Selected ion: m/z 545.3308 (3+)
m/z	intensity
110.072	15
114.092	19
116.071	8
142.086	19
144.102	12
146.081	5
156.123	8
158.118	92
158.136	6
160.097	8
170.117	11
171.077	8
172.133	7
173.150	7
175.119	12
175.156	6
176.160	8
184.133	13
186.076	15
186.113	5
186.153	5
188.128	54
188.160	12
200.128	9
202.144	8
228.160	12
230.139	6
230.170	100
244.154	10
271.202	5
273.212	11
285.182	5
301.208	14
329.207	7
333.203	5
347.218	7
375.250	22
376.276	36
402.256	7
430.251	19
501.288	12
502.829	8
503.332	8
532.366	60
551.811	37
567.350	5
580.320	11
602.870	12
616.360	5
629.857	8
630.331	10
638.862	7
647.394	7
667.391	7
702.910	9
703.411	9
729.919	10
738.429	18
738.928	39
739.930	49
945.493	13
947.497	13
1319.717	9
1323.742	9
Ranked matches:
  [+229.1629]-AEAEK[+229.1629]DGVK[+229.1629] (confidence 99%)
Modified residues: a TMT 6/10/11-plex tag on the N-terminus, a TMT 6/10/11-plex tag on K5 and a TMT 6/10/11-plex tag on K9
Calculated mass: 1632.9655 Da
Mass error: +3.1 ppm
Bonds covered: 8 of 8
Species: Mus musculus
Observed mass: 1632.971 Da
Stretches of unproven order: none
Ion assignments:
376.276	y1
532.366	y3
647.394	y4
502.829	y5(2+)
567.350	y6(2+)
602.870	y7(2+)
667.391	y8(2+)
301.208	b1
430.251	b2
501.288	b3
630.331	b4
551.811	b6(2+)
580.320	b7(2+)
629.857	b8(2+)
273.212	a1
402.256	a2
230.170	cleaved tag
503.332	y5(2+) M+1

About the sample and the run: This sample is of Mus musculus origin. Proteolytic enzyme: trypsin. The spectra come from Q Exactive, and fragmentation was by HCD.